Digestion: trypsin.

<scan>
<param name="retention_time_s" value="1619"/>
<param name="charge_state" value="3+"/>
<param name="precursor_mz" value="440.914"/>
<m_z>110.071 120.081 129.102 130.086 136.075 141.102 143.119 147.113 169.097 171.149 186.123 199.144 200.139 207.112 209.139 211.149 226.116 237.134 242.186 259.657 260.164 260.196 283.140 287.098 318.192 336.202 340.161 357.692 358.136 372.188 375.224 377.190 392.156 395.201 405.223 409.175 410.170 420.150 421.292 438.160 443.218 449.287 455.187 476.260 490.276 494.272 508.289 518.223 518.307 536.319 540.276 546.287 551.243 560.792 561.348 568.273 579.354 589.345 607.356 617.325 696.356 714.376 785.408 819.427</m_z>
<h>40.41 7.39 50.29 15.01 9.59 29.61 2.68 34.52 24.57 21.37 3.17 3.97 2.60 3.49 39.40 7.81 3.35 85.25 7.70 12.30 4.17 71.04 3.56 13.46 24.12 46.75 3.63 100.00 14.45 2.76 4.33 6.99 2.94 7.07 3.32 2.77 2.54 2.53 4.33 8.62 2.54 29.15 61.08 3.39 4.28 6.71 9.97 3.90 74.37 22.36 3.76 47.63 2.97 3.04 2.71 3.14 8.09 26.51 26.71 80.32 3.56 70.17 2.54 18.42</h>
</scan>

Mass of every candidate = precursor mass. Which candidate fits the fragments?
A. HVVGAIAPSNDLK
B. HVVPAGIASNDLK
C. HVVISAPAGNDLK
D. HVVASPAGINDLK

Option C, HVVISAPAGNDLK.

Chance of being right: 99%
Peak identities: 147.113 y1 | 260.196 y2 | 375.224 y3 | 546.287 y5 | 617.325 y6 | 714.376 y7 | 357.692 y7++ | 785.408 y8 | 237.134 b2 | 336.202 b3 | 449.287 b4 | 536.319 b5 | 607.356 b6 | 129.102 y1-H2O | 130.086 y1-NH3 | 242.186 y2-H2O | 318.192 b3-H2O | 518.307 b5-H2O | 259.657 b5-H2O++ | 589.345 b6-H2O | 209.139 a2 | 421.292 a4 | 141.102 int(AP-CO) | 169.097 int(AP) | 171.149 int(VV-CO) | 199.144 int(VV) | 226.116 int(PAG) | 287.098 int(GND) | 340.161 int(PAGN) | 358.136 int(AGND) | 455.187 int(PAGND) | 568.273 int(PAGNDL) | 110.071 imm(H)